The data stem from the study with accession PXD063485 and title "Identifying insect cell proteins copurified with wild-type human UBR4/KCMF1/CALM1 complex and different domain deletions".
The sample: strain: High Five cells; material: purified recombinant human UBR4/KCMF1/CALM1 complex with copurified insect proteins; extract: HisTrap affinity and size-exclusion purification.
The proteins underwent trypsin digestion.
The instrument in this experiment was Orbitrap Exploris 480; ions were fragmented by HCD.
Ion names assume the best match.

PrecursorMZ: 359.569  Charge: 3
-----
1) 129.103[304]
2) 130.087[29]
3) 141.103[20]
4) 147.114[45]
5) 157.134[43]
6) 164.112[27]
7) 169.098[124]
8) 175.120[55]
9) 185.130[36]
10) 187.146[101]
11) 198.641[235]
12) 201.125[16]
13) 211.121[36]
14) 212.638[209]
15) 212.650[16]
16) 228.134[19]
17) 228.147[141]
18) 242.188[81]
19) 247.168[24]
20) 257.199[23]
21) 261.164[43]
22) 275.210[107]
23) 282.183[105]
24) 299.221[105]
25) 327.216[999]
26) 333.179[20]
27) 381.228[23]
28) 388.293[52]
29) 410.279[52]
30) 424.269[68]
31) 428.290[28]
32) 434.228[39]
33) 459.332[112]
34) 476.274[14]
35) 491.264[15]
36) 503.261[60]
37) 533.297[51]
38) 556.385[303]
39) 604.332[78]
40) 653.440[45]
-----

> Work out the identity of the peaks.
147.11 = y1, 275.21 = y2, 388.29 = y3, 459.33 = y4, 556.39 = y5, 653.44 = y6, 228.15 = b2, 327.22 = b3, 164.11 = b3++, 424.27 = b4, 212.64 = b4++, 261.16 = b5++, 129.10 = y1-H2O, 130.09 = y1-NH3, 257.20 = y2-H2O, 211.12 = b2-NH3, 299.22 = a3, 141.10 = internal-PA-CO, 157.13 = internal-AL-CO, 169.10 = internal-PA, 185.13 = internal-AL, 242.19 = internal-LK, 282.18 = internal-PAL, 410.28 = internal-PALK

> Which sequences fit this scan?
ARVPPPALKK, 0.99

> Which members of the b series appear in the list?
b2, b3, b4 and b5.